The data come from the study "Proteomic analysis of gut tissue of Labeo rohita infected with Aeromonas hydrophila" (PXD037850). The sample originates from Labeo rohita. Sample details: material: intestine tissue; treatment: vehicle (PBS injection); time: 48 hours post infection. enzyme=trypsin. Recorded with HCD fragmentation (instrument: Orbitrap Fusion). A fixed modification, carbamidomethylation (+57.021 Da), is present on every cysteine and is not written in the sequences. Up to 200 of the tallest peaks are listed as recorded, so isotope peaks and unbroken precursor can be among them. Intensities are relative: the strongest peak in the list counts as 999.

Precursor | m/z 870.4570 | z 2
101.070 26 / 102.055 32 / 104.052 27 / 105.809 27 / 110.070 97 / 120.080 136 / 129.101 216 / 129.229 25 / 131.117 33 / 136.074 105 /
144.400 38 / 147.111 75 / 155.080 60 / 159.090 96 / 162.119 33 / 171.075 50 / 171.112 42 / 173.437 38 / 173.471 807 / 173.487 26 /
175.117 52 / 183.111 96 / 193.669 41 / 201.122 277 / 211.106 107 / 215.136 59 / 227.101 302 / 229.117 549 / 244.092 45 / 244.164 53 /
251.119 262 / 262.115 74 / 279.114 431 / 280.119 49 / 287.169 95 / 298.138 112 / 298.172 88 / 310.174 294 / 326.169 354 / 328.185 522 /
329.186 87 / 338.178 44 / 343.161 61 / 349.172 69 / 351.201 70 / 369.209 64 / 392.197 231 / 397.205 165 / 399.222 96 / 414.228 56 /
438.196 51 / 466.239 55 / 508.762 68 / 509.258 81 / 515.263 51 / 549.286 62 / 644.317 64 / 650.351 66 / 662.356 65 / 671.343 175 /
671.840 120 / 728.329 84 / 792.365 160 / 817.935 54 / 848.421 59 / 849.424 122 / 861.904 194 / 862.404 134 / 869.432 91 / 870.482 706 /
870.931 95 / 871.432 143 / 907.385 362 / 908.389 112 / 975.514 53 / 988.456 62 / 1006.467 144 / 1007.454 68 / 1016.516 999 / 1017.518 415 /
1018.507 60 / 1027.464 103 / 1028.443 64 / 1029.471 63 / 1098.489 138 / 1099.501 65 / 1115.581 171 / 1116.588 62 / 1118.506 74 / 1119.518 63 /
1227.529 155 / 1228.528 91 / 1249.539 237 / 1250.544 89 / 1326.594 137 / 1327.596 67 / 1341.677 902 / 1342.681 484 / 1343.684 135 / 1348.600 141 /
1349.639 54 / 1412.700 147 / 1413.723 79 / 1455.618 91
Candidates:
1. EVVAPEVPAADLTVSDK, 99%
Mods: none
Formula: C76H126N18O28
Calculated monoisotopic mass: 1738.8989 Da
Error: +0.3 ppm
Matched intensity: 43%
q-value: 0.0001
Precursor neutral mass: 1738.899 Da
Residues whose order the peaks leave open: E1-V2, P5-E6, P8-A9, A10-L12, T13-V14, S15-D16
Ions assigned: 102.055 a1, 129.101 y1-H2O, 147.111 y1, 201.122 a2, 211.106 b2-H2O, 229.117 b2, 298.138 APE internal, 310.174 b3-H2O, 326.169 PEV internal, 328.185 b3, 329.186 b3 M+1, 349.172 y3, 397.205 VAPE internal, 399.222 b4, 508.762 y10++, 549.286 y5, 671.343 y13++, 671.840 y13++ M+1, 848.421 y8, 1016.516 y10, 1017.518 y10 M+1, 1115.581 y11, 1116.588 y11 M+1, 1341.677 y13, 1342.681 y13 M+1, 1343.684 y13 M+2